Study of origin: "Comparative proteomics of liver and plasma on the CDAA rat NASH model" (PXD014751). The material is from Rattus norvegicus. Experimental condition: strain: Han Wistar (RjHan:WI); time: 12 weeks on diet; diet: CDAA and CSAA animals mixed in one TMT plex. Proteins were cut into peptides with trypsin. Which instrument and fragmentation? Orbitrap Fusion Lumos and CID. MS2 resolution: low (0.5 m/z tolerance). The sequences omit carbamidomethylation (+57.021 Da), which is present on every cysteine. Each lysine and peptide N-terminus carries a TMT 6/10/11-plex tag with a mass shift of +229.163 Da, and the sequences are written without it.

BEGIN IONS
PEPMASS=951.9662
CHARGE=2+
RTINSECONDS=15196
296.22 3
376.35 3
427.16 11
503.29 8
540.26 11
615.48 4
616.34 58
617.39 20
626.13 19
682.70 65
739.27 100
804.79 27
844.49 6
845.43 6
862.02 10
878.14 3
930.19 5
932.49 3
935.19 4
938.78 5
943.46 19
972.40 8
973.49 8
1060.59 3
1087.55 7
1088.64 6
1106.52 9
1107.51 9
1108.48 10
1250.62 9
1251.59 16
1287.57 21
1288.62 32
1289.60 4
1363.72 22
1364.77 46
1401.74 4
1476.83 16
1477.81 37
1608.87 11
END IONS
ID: SWLPMGADYIIMNY
Confidence: secure, 99%
Theoretical neutral mass: 1901.9259 Da
Explained intensity: 31%
Bonds covered: 9 of 13
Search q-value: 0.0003
Organism: Rattus norvegicus
Neutral mass: 1901.918 Da
Explained peaks: 296.22 (y2), 427.16 (y3), 540.26 (y4), 1287.57 (y11), 503.29 (b2), 616.34 (b3), 844.49 (b5), 972.40 (b7), 1087.55 (b8), 1250.62 (b9), 1363.72 (b10), 1476.83 (b11), 617.39 (b3 M+1), 1088.64 (b8 M+1)